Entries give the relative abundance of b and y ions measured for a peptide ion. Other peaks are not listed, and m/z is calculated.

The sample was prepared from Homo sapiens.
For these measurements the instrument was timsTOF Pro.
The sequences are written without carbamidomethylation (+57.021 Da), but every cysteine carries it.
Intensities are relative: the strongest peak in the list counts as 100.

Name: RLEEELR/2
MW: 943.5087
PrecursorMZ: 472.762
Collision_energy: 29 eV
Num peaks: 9
288.203 56 y2
399.235 17 b3
417.246 19 y3
528.278 58 b4
546.288 18 y4
657.320 100 b5
675.331 52 y5
770.404 35 b6
788.415 38 y6

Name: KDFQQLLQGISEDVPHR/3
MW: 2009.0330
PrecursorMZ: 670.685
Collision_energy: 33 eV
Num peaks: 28
260.132 13 b4++
312.178 23 y2
380.703 50 b6++
391.198 34 b3
409.231 64 y3
420.204 32 y7++
476.746 23 y8++
501.274 51 b8++
505.257 54 y9++
508.299 18 y4
519.256 60 b4
529.785 60 b9++
623.326 29 y5
629.843 30 b11++
647.315 46 b5
746.399 20 y13++
752.369 63 y6
760.399 34 b6
801.412 46 b14++
839.401 100 y7
873.483 18 b7
941.476 6 y16++
952.485 15 y8
1001.541 39 b8
1009.506 6 y9
1058.563 34 b9
1137.565 7 y10
1171.647 55 b10

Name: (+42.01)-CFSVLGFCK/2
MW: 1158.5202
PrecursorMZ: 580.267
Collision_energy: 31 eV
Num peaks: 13
307.143 95 y2
350.117 38 b2
437.149 76 b3
454.212 30 y3
511.233 89 y4
536.217 18 b4
624.317 92 y5
649.301 16 b5
706.323 13 b6
723.386 54 y6
810.418 100 y7
853.391 15 b7
957.486 13 y8

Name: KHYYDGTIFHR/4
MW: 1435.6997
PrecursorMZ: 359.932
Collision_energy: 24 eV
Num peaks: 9
312.178 77 y2
337.193 25 y5++
382.672 36 b6++
423.217 24 y7++
429.224 20 b3
459.246 100 y3
572.330 27 y4
764.336 16 b6
845.426 21 y7

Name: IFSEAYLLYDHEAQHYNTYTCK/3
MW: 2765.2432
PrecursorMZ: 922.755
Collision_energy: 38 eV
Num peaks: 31
261.160 38 b2
307.143 47 y2
348.192 38 b3
408.191 19 y3
475.208 28 y7++
477.234 37 b4
543.737 27 y8++
548.271 23 b5
571.254 48 y4
607.767 16 y9++
643.285 68 y10++
672.302 46 y5
707.806 35 y11++
711.335 35 b6
776.336 40 y12++
786.345 16 y6
824.419 35 b7
833.849 41 y13++
909.428 34 b15++
915.381 51 y14++
949.408 41 y7
971.923 69 y15++
1028.465 42 y16++
1086.467 25 y8
1109.997 32 y17++
1145.515 24 y18++
1210.037 28 y19++
1253.553 28 y20++
1327.087 100 y21++
1414.606 40 y11
1481.695 32 b12

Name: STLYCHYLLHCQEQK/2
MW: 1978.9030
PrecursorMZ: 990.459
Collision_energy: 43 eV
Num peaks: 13
302.171 100 b3
404.214 78 y3
465.234 62 b4
532.273 36 y4
625.265 74 b5
692.303 54 y5
762.324 31 b6
829.362 32 y6
925.387 74 b7
1038.471 61 b8
1055.530 60 y8
1151.555 61 b9
1218.594 62 y9

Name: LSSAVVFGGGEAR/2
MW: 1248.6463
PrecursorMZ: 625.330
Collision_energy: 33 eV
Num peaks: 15
246.156 14 y2
288.155 13 b3
359.193 26 b4
432.220 27 y4
458.261 36 b5
489.242 46 y5
546.263 91 y6
557.329 14 b6
693.331 100 y7
704.398 13 b7
792.400 92 y8
891.468 64 y9
962.505 37 y10
1049.537 12 y11
1136.569 28 y12

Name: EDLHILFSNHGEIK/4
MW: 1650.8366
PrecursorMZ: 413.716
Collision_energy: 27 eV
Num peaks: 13
260.197 88 y2
292.164 100 y5++
392.701 43 y7++
446.261 62 y4
466.235 17 y8++
579.319 17 y10++
583.320 17 y5
697.363 19 y6
704.391 30 y12++
721.388 30 b6
784.395 37 y7
931.463 17 y8
1044.547 19 y9

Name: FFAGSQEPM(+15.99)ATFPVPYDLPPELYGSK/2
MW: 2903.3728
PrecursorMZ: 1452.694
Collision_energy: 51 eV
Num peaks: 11
567.314 59 y5
767.336 70 b7
793.409 62 y7
890.462 100 y8
1003.546 31 y9
1082.461 54 b10
1118.573 15 y10
1183.509 36 b11
1330.577 29 b12
1378.689 28 y12
1427.630 48 b13

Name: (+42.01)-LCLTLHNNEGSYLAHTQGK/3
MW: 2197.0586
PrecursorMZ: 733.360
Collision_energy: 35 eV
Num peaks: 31
204.134 54 y2
316.133 39 b2
332.193 11 y3
377.714 55 y7++
429.217 51 b3
433.241 57 y4
459.246 52 y8++
530.264 38 b4
531.272 57 y10++
569.271 48 b9++
570.299 100 y5
595.794 45 y11++
597.782 58 b10++
641.298 84 b11++
641.337 60 y6
754.421 46 y7
778.366 41 y14++
779.372 50 b13++
834.908 38 y15++
883.420 61 b15++
885.432 63 y16++
894.450 49 b7
917.484 17 y8
933.944 32 b16++
941.974 56 y17++
1008.493 34 b8
1021.989 44 y18++
1061.537 49 y10
1190.580 19 y11
1281.589 65 b11
1418.666 8 y13

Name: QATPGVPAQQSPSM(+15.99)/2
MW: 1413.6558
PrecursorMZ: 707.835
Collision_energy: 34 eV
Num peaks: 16
253.085 29 y2
301.151 21 b3
350.138 52 y3
398.203 20 b4
437.170 49 y4
455.225 26 b5
554.293 100 b6
565.229 27 y5
693.287 17 y6
764.324 13 y7
850.442 16 b9
861.377 84 y8
960.445 16 y9
978.500 26 b10
1065.532 20 b11
1114.520 26 y11

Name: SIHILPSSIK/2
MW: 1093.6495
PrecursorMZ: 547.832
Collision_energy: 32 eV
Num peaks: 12
260.197 21 y2
338.182 97 b3
347.229 17 y3
434.261 35 y4
451.266 64 b4
531.314 100 y5
564.350 49 b5
644.398 36 y6
661.403 15 b6
748.435 10 b7
757.482 41 y7
894.541 17 y8

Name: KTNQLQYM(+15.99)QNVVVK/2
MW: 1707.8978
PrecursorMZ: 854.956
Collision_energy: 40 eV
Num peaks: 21
246.181 100 y2
344.193 35 b3
345.250 51 y3
444.318 23 y4
472.251 48 b4
558.361 6 y5
585.336 30 b5
686.420 25 y6
713.394 28 b6
833.455 35 y7
876.457 20 b7
996.518 27 y8
1023.493 12 b8
1124.577 18 y9
1151.551 18 b9
1237.661 22 y10
1265.594 26 b10
1364.663 13 b11
1463.731 13 b12
1479.762 22 y12
1562.800 12 b13